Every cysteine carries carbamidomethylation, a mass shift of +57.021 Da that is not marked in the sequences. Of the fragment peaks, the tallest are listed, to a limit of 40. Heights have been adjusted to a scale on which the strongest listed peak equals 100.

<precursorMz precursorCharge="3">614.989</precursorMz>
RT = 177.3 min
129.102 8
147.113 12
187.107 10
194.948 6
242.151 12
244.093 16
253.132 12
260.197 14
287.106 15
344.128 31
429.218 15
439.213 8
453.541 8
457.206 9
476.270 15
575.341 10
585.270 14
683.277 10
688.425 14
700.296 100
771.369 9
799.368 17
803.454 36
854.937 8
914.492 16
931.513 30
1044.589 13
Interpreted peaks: 147.11: y1 +K, 260.20: y2 +I, 476.27: y4 +SE, 575.34: y5 +V, 688.43: y6 +I, 803.45: y7 +D, 931.51: y8 +Q, 1044.59: y9 +I, 287.11: b2 +[Delta:H(2)C(2)]-ME, 344.13: b3 +G, 457.21: b4 +L, 585.27: b5 +Q, 700.30: b6 +D, 799.37: b7 +V, 129.10: y1-H2O, 914.49: y8-NH3, 683.28: b6-NH3, 429.22: a4, 771.37: a7, 187.11: internal VS, 242.15: internal LQ, 244.09: internal QD
Candidate: [Delta:H(2)C(2)]-MEGLQDVIQDIVSEIK [85%] or other [15%]
Modified residues: an acetaldehyde adduct on the N-terminus; Calculated mass: 1841.9445 Da; Share of listed intensity explained: 91%; Bond coverage: 13 of 15; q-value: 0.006; From protein: Vitellogenin (NEMVEDRAFT_v1g205229, A7S177); Organism: Nematostella vectensis; Neutral mass: 1841.945 Da; Residues whose order the peaks leave open: M1-E2, S13-E14

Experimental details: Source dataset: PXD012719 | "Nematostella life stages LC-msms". The sample analysed here came from Nematostella vectensis. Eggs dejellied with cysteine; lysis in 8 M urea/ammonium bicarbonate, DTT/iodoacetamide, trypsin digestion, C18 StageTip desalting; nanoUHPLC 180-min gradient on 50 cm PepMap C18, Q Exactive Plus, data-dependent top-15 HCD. Proteins were cut into peptides with trypsin. Fragmentation mode: HCD.